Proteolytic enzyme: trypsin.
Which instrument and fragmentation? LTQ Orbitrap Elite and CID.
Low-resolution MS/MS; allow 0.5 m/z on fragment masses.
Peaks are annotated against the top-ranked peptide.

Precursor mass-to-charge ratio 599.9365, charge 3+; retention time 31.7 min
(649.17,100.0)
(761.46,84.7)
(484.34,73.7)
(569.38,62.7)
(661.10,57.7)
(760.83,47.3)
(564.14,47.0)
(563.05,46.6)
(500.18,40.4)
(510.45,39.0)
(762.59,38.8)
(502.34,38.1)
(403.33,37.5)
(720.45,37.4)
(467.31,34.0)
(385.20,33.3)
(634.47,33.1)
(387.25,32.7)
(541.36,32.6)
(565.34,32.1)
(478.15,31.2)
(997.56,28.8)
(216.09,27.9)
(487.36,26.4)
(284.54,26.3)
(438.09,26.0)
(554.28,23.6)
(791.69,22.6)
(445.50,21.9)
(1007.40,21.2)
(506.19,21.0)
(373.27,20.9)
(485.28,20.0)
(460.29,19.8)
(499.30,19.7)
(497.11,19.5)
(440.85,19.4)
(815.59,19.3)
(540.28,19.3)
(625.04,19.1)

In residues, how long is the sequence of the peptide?
A total of 16 residues.

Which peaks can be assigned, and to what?
403.33 y3; 460.29 b4-H2O; 478.15 b4; 502.34 y4; 649.17 y5 or b12^2; 661.10 y12^2; 720.45 y6; 760.83 y14^2; 791.69 y7; 1007.40 b9

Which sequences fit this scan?
NYAELGDDEAAM(ox)VEVR (confidence 0.99)

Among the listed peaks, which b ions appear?
b4 and b9.

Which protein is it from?
Lipoprotein (MXAN_5683, Q1D0K2, Myxococcus xanthus), residues 140 to 155.

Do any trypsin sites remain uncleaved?
The peptide contains none.